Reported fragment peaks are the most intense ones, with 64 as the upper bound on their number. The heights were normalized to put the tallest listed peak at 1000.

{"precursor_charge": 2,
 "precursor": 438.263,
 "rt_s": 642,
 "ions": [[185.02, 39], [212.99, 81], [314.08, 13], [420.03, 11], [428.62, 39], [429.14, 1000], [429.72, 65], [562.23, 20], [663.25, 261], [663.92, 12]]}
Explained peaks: 562.23 y6, 663.25 y7 +T, 212.99 b2 +VL, 314.08 b3 +T, 185.02 a2, 429.14 prec-H2O++
Candidate: VLTATVSGK (55%); something else (45%)
Neutral mass: 874.511 Da

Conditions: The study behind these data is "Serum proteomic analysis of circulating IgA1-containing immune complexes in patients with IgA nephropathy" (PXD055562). The sample material stems from Homo sapiens. Digestion: trypsin. Run on LTQ Orbitrap Velos. Expect fragment mass errors of up to 0.5 m/z.